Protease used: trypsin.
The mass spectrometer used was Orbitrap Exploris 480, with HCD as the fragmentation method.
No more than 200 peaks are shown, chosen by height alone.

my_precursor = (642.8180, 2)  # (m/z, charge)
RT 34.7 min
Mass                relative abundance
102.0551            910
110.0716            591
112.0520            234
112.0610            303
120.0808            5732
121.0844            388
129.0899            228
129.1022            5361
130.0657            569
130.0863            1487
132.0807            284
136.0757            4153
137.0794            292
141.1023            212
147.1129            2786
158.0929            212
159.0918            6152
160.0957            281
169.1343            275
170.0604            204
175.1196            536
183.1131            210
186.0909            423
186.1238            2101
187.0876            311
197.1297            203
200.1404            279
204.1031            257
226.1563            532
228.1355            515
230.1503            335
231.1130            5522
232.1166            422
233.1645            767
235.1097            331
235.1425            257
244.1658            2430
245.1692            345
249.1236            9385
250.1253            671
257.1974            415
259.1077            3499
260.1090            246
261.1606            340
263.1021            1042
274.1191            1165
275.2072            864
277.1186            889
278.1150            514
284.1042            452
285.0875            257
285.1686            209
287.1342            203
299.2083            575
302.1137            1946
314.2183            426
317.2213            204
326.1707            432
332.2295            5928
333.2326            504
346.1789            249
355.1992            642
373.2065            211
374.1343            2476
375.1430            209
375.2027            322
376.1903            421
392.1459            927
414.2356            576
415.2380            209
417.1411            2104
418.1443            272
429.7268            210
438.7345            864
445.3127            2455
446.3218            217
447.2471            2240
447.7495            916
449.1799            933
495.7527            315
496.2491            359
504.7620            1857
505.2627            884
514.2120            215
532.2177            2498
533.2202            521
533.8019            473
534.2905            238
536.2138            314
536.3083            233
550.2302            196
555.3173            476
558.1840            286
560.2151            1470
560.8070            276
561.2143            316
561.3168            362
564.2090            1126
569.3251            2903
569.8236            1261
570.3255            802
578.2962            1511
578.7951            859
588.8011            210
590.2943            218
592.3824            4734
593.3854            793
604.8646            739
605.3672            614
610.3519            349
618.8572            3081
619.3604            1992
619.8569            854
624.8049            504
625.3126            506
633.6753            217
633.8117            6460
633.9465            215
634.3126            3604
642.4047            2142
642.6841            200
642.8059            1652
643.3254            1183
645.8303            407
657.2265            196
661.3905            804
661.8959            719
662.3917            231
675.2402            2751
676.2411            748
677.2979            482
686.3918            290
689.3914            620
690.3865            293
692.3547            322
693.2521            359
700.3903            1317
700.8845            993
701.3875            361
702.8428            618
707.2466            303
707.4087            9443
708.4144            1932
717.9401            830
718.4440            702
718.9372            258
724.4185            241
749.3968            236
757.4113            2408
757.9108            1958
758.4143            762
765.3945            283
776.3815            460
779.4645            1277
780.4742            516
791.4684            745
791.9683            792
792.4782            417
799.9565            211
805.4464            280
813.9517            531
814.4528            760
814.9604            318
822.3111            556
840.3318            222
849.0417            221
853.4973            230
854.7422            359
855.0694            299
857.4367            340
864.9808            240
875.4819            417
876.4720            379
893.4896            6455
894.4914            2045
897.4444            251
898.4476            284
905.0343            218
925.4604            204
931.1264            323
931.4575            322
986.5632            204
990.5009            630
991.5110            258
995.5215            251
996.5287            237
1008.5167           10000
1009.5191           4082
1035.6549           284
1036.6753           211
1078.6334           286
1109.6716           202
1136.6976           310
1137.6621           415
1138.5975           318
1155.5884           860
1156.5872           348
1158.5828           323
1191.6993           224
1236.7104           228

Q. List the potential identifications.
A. EFDWDFIGKK (prob. 99%)

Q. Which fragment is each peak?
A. y(8) = 1008.5167, y(6) = 707.4087, a(2) = 249.1236, parent-H2O++ = 633.8117, y(7) = 893.4896, immonium W = 159.0918, y(3) = 332.2295, immonium F = 120.0808, y(1)-H2O = 129.1022, y(5) = 592.3824, y(8) 13C = 1009.5191, parent-H2O++ 13C = 634.3126, b(2)-H2O = 259.1077, y(1) = 147.1129, b(5)-H2O = 675.2402, b(3)-H2O = 374.1343, y(4) = 445.3127, y(7)++ = 447.2471, int DWD = 417.1411, int GK = 186.1238, y(7) 13C = 894.4914, int DW = 302.1137, y(6) 13C = 708.4144, y(8)++ = 504.7620, y(9)++ = 578.2962, y(1)-NH3 = 130.0863, b(4)-H2O = 560.2151, int DW-CO = 274.1191, int FDWD = 564.2090, int FD = 263.1021, int FDW = 449.1799, b(3) = 392.1459, y(7)++ 13C = 447.7495, a(1) = 102.0551, b(2) = 277.1186, y(8)++ 13C = 505.2627, y(2) = 275.2072, y(7)-NH3++ = 438.7345, y(9) = 1155.5884, y(9)++ 13C = 578.7951, y(5) 13C = 593.3854, int FI-CO = 233.1645, b(5)-H2O 13C = 676.2411, a(2) 13C = 250.1253, y(8)-H2O = 990.5009, b(6)-H2O = 822.3111, y(3) 13C = 333.2326, y(3)-H2O = 314.2183, int DFI = 376.1903, y(7)-H2O = 875.4819, y(2)-H2O = 257.1974, immonium F 13C = 121.0844, y(8)-NH3++ = 496.2491, b(5) = 693.2521, y(9) 13C = 1156.5872, int FI = 261.1606, int FD-CO = 235.1097, b(4)-H2O 13C = 561.2143, y(8)-H2O++ = 495.7527, immonium W 13C = 160.0957, int DWD 13C = 418.1443, y(8)-H2O 13C = 991.5110, b(2)-H2O 13C = 260.1090
Likely interfering peptide: KLGDKRPAAEAVYNLFINATKKPLPVEPK, 5+, precursor 642.37. Ions: y(2) = 244.1658, b(3) = 299.2083, y(3) = 373.2065, b(4) = 414.2356, y(7) = 779.4645, y(9) = 1035.6549, y(10) = 1136.6976, b(12) = 1236.7104